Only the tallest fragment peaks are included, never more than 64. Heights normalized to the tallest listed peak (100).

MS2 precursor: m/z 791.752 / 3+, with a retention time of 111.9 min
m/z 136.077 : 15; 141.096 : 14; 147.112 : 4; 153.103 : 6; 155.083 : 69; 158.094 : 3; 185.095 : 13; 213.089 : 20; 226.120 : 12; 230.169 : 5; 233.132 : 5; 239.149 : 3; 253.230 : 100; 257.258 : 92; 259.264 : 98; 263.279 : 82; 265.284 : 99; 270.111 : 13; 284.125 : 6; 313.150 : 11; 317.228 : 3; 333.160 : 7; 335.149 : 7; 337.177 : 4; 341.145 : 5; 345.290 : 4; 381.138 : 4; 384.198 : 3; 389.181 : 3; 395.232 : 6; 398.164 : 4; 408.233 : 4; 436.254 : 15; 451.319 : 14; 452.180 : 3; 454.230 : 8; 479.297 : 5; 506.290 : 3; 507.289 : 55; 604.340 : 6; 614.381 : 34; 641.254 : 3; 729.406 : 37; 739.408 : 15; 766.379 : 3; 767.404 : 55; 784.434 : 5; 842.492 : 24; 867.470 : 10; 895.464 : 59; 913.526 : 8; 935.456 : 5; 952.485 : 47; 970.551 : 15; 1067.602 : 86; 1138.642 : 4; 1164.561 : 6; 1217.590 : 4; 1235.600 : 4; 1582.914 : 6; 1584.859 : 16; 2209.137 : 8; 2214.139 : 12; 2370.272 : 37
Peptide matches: {"(+304.21)-MAPYQGPDAAPGALDYK(+304.21)": 0.99}
Mods: a TMTpro tag on the N-terminus and a TMTpro tag on K17; Formula: C95[13C]14H167N21[15N]4O31S; Bond coverage: 15 of 16; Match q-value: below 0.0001; Measured neutral mass: 2372.234 Da; Order not fixed by the main ion series: P7-D8
Peak assignments: 451.319: y1; 614.381: y2; 729.406: y3; 842.492: y4; 913.526: y5; 970.551: y6; 1067.602: y7; 1138.642: y8; 436.254: b1; 507.289: b2; 604.340: b3; 767.404: b4; 895.464: b5; 952.485: b6; 1164.561: b8; 1235.600: b9; 935.456: b6-NH3; 1217.590: b9-H2O; 479.297: a2; 739.408: a4; 867.470: a5; 226.120: int. APG; 284.125: int. PDA; 341.145: int. GPDA; 389.181: int. PYQ; 398.164: int. QGPD; 454.230: int. PGALD; 136.077: immonium Y

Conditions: The sample was obtained from Cricetulus griseus. Proteins were digested with trypsin. Instrument of acquisition: timsTOF Pro.